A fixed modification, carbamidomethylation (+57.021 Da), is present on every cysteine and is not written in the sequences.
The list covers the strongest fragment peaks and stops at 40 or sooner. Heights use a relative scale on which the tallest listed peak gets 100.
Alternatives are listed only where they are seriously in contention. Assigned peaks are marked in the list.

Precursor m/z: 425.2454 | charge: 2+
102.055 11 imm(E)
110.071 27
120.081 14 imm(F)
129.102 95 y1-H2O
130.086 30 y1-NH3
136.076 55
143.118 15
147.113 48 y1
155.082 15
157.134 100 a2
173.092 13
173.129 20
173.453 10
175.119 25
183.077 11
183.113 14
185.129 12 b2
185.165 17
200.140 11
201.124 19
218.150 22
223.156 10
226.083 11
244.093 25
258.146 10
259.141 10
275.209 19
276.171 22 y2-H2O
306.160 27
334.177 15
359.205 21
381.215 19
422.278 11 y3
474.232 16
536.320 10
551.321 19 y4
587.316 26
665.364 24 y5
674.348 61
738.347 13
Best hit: IANEKFK
Reliability: leaning, 80%
Next best: LANYLQK - doubtful, 15%
More than one sequence is compatible with the scan.

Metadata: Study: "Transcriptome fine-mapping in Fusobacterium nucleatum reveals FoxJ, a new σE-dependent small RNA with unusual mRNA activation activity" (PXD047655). This one is from Fusobacterium nucleatum subsp. nucleatum ATCC 23726. Experimental condition: strain: ATCC 23726; material: cells; genome: NZ_CP028109.1. Proteins were subjected to digestion with trypsin. Acquired on Orbitrap Fusion with HCD.